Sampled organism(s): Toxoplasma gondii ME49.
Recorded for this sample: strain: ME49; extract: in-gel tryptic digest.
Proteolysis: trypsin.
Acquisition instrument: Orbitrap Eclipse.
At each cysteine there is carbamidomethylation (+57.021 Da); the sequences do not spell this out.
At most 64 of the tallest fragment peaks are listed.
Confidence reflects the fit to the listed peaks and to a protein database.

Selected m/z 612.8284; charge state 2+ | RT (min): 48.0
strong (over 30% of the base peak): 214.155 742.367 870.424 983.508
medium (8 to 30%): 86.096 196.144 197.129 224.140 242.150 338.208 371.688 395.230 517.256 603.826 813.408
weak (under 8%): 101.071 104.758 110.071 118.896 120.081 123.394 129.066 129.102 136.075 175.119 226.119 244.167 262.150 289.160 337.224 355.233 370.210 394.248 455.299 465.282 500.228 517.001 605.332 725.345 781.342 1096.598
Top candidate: QLLGAPQPMGGR
Chance of being right: 99%
Elemental formula: C52H89N17O15S
Calculated monoisotopic mass: 1223.6445 Da
Precursor mass error: -1.8 ppm
Bond coverage: 8 of 11
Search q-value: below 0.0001
Measured neutral mass: 1223.642 Da
Order taken from the database: P6-Q7, P8-M9
Ions assigned: 175.119 y1; 289.160 y3; 517.256 y5; 742.367 y7; 371.688 y7(2+); 813.408 y8; 870.424 y9; 983.508 y10; 1096.598 y11; 242.150 b2; 355.233 b3; 500.228 y5-NH3; 725.345 y7-NH3; 224.140 b2-H2O; 337.224 b3-H2O; 338.208 b3-NH3; 394.248 b4-H2O; 395.230 b4-NH3; 465.282 b5-H2O; 101.071 a1; 214.155 a2; 603.826 precursor-H2O(2+); 129.066 internal-GA; 226.119 internal-PQ; 86.096 imm. L/I